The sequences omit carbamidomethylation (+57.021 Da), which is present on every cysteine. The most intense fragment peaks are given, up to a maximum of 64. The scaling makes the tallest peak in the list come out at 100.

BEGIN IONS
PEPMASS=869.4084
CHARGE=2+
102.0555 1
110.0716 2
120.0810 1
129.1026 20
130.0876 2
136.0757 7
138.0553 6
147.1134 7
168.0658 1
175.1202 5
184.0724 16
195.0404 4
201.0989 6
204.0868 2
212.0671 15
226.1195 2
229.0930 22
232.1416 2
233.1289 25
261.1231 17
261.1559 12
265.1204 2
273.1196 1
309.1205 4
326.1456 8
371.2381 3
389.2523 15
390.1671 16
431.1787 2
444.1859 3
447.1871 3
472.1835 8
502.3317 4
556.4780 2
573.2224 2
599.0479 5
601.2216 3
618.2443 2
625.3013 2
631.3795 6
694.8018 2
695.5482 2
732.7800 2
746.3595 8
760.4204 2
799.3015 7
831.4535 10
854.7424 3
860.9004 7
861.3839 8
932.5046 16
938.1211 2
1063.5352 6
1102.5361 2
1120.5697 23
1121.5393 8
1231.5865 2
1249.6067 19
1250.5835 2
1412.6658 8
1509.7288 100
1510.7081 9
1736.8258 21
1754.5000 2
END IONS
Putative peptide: NNPYEGMTAEEIKNK
P(correct): 99%
Other candidates: none
PTMs: none; Formula: C73H116N20O27S; Mass error: -1.0 ppm; Bonds covered: 13 of 14; From protein: STI1 domain-containing protein (Tb06.4F7.320, Q585Z8); Species: Trypanosoma brucei; Precursor neutral mass: 1736.802 Da; Order not shown by the fragments: none
Marked peaks:
y1 +K: 147.1134
y2 +N: 261.1559
y3 +K: 389.2523
y4 +I: 502.3317
y5 +E: 631.3795
y6 +E: 760.4204
y7 +A: 831.4535
y8 +T: 932.5046
y9 +M: 1063.5352
y10 +G: 1120.5697
y11 +E: 1249.6067
y11^2: 625.3013
y12 +Y: 1412.6658
y13 +P: 1509.7288
b2 +NN: 229.0930
b3 +P: 326.1456
b5 +YE: 618.2443
y1-H2O: 129.1026
y1-NH3: 130.0876
y3-H2O: 371.2381
y10-H2O: 1102.5361
y11-H2O: 1231.5865
y13-H2O^2: 746.3595
b2-NH3: 212.0671
b3-NH3: 309.1205
b4-NH3: 472.1835
b5-NH3: 601.2216
a2: 201.0989
p-NH3^2: 860.9004
int PY-CO: 233.1289
int PY: 261.1231
int PYE: 390.1671
int TAEE: 431.1787
int PYEG: 447.1871
immonium E: 102.0555
immonium Y: 136.0757

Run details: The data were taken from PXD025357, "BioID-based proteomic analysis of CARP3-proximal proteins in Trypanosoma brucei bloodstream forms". The sample under study is from Trypanosoma brucei. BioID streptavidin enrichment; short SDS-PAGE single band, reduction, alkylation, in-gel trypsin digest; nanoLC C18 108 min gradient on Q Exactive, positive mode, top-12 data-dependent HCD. Sample conditions: material: cells; time: bloodstream form. Peptides were produced with trypsin as the protease. The experiment used Q Exactive as its mass spectrometer. Multiply charged fragments may be listed at their singly charged m/z, since the data were charge-deconvoluted.